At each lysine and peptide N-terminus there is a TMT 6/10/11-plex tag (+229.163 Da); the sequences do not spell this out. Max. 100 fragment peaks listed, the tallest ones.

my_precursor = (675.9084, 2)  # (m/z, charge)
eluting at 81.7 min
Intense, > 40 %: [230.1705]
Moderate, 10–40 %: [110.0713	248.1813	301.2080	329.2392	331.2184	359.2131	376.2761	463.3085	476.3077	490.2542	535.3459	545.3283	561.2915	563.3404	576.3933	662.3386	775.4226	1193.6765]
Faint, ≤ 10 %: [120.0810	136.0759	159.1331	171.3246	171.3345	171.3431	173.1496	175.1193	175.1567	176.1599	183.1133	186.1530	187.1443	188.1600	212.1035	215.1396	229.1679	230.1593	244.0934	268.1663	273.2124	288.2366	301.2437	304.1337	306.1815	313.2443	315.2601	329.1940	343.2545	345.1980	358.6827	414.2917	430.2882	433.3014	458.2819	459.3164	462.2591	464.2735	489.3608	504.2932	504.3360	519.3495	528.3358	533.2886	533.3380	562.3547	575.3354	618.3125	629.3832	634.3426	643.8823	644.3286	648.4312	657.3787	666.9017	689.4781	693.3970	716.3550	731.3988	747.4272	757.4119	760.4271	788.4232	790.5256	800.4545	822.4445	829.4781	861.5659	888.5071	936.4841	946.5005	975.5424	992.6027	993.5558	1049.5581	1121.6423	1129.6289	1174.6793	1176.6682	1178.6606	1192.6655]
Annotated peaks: 230.1705 -> whole tag | 304.1337 -> MAT internal | 331.2184 -> a1 | 359.2131 -> b1 | 376.2761 -> y1 | 462.2591 -> a2 | 463.3085 -> y2 | 490.2542 -> b2 | 561.2915 -> b3 | 576.3933 -> y3 | 634.3426 -> a4 | 644.3286 -> b4-H2O | 662.3386 -> b4 | 666.9017 -> parent-H2O++ | 689.4781 -> y4 | 747.4272 -> a5 | 757.4119 -> b5-H2O | 775.4226 -> b5 | 790.5256 -> y5 | 861.5659 -> y6 | 888.5071 -> b6 | 975.5424 -> b7 | 992.6027 -> y7
Sequence: EMATILSK, near certain, 99%
Chemical formula: C54[13C]8H109N11[15N]2O17S
Mass error: +2.1 ppm
Species: Homo sapiens
Stretches of unproven order: none
Likely also present: ALNEMWK (2+), giving 414.2917 -> b2 | 528.3358 -> b3 | 562.3547 -> y2 | 657.3787 -> b4 | 693.3970 -> y3 | 788.4232 -> b5 | 822.4445 -> y4 | 936.4841 -> y5

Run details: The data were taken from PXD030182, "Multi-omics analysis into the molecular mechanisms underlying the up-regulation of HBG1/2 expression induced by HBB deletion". Species sampled: Homo sapiens. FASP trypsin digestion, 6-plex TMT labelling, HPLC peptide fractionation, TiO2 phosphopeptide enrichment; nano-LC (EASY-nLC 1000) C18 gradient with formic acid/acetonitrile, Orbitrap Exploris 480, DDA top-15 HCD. Recorded for this sample: strain: HUDEP2; material: cells; mixed conditions: wild type and HBB knockout. Digestion: trypsin. Precursor fragmentation: HCD.